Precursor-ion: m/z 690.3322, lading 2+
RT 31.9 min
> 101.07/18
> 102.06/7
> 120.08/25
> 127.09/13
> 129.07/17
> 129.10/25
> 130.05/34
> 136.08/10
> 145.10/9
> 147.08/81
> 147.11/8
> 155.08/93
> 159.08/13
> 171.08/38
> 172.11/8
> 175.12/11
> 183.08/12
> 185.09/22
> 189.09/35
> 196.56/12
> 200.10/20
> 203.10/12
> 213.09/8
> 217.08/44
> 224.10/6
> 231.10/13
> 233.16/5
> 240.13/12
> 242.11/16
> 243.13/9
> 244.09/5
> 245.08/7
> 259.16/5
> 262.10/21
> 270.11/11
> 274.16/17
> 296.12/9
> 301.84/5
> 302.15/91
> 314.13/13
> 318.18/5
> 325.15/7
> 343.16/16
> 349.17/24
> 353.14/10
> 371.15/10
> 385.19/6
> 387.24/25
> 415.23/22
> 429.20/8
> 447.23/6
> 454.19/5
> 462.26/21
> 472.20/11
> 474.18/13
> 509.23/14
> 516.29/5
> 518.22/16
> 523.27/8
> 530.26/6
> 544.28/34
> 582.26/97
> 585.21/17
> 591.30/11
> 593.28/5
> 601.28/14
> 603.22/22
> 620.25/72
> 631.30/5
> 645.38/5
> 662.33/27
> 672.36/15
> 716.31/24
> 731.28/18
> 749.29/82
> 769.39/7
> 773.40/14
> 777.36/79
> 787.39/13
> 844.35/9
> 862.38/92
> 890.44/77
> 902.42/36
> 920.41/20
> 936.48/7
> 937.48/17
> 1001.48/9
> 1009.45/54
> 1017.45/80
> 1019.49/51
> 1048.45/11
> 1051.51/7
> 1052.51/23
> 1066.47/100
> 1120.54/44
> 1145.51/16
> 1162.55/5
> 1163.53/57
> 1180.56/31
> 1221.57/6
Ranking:
- ASTTEIDAELSDK: almost certain, 99%
Mods: none; Molecular formula: C56H94N14O26; Precursor mass error: +2.5 ppm; Share of listed intensity explained: 19%; Stretches of unproven order: A1-S2, S11-D12
Fragment matches: 102.06 (immonium E), 129.10 (y1-H2O), 147.11 (y1), 159.08 (b2), 242.11 (b3-H2O), 343.16 (b4-H2O), 349.17 (y3), 462.26 (y4), 472.20 (b5-H2O), 591.30 (y5), 662.33 (y6), 777.36 (y7), 890.44 (y8), 1001.48 (y9-H2O), 1019.49 (y9), 1120.54 (y10), 1221.57 (y11)
Further peaks fit a co-eluting peptide: TDPGFLEKDDDQ (2+), giving 147.08 (y1), 217.08 (b2), 262.10 (y2), 314.13 (b3), 371.15 (b4), 518.22 (b5), 620.25 (y5), 631.30 (b6), 749.29 (y6), 862.38 (y7), 1009.45 (y8), 1066.47 (y9), 1163.53 (y10)

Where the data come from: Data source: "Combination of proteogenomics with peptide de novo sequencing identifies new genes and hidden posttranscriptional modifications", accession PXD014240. Sample: Sordaria macrospora. Experimental condition: strain: R19027 (wild type); genotype: wild type; genome: PRJNA391581; material: mycelium; time: 7 days; medium: BMM liquid medium; method: trypsin digestion, pH 8. Digestion of the proteins employed trypsin.